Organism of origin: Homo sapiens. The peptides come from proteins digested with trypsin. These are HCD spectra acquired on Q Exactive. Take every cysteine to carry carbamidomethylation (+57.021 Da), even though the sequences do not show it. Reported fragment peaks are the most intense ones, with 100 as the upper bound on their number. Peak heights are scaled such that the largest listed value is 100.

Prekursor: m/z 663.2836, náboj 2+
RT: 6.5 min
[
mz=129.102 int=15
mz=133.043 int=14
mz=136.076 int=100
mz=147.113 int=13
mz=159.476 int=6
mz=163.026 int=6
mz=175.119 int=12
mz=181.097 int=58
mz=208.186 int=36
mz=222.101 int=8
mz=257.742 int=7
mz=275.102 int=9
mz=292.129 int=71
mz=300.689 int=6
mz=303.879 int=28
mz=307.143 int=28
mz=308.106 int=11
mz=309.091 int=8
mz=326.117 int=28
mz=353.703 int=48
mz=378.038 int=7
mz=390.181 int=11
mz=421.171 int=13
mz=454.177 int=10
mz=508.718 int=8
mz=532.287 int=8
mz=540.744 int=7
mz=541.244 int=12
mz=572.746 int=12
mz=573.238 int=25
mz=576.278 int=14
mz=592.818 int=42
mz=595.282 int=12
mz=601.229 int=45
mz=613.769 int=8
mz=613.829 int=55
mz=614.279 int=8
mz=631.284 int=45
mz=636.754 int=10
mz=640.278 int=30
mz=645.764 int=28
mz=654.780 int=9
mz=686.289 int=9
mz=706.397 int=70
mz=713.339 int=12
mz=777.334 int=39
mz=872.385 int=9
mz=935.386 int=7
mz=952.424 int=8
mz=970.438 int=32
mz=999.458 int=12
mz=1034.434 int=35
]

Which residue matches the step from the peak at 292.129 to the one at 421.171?
The residue matching the gap of 129.042 is glutamate (E), residue mass 129.043.

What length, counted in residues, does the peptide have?
10 residues.

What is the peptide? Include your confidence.
  YQEQHSVM(+15.99)CK (almost certain)

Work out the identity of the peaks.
{"y1": 147.113, "y2": 307.143, "y3": 454.177, "y5": 640.278, "y6": 777.334, "y8": 1034.434, "b2": 292.129, "b3": 421.171, "b5": 686.289, "b7": 872.385, "y1-H2O": 129.102, "y3-CH4SO": 390.181, "y5-CH4SO": 576.278, "y6-CH4SO": 713.339, "y8-CH4SO": 970.438, "y8-H2O^2+": 508.718, "y9-H2O^2+": 572.746, "y9-NH3^2+": 573.238, "b2-NH3": 275.102, "precursor-CH4SO^2+": 631.284, "imm C(cam)": 133.043, "imm Y": 136.076}